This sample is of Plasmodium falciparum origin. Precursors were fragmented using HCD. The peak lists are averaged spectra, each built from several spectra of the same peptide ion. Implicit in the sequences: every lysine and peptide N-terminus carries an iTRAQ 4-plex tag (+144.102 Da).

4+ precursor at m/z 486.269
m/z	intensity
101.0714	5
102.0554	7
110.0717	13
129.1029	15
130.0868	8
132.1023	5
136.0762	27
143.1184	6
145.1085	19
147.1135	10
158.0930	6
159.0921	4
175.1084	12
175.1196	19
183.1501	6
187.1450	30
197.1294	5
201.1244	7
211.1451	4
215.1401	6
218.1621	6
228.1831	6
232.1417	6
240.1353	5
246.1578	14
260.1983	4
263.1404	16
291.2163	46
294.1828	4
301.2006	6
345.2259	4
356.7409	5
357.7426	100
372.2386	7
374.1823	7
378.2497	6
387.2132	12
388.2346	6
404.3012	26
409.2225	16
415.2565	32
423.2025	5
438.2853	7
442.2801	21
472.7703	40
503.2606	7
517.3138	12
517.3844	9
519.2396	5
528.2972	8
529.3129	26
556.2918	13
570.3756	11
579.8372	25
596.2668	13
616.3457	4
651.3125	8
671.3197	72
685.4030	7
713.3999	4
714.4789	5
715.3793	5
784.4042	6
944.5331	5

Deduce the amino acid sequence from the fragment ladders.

The precursor ion at m/z 486.269 carries charge 4+, so its neutral mass is 1941.047 Da.

y ladder from the C-terminus, baseline water + proton = 19.018:
y1 175.1196: +156.1018 = R
y2 232.1417: +57.0221 = G
y3 345.2259: +113.0842 = L/I
y4 442.2801: +97.0542 = P
y5 714.4789: +272.1988 = K(+144.10)
y7 944.5331: +230.0542 = possibly D + D
Step from the last y ion to MH+: 997.52 = unidentified residues

b series | from N-terminus | start H+ (1.007):
b1 246.1578: +245.1505 = T with the terminal +144.10
b2 409.2225: +163.0647 = Y
b3 556.2918: +147.0693 = F
b4 671.3197: +115.0279 = D
b5 784.4042: +113.0845 = L/I

b 784.4042 plus y 944.5331 differs from the neutral mass plus two protons by 214.12 = tentatively L/I + T, order unknown

Together the steps give TYFDL[214.12][230.0542]KPLGR, with each open stretch written as its mass. L is written for L/I.

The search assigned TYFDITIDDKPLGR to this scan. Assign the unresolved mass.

TI accounts for the 214.12 gap (calc. 214.132).
DD accounts for the 230.0542 gap (calc. 230.054).
Peptide mass: 1941.045 Da (calculated).

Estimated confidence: 99%
Peak identities: [(136.08, "imm Y"), (145.11, "cleaved tag"), (158.09, "y1-NH3"), (175.12, "y1"), (183.15, "internal PL-CO"), (187.15, "internal IT-CO"), (197.13, "internal IT-H2O"), (211.15, "internal PL"), (215.14, "internal IT"), (218.16, "a1"), (232.14, "y2"), (246.16, "b1"), (345.23, "y3"), (357.74, "y5++"), (388.23, "internal DK"), (409.22, "b2"), (415.26, "y6++"), (442.28, "y4"), (472.77, "y7++"), (503.26, "internal DDK"), (528.30, "a3"), (529.31, "y8++"), (556.29, "b3"), (579.84, "y9++"), (616.35, "internal IDDK"), (671.32, "b4"), (714.48, "y5"), (784.40, "b5"), (944.53, "y7")]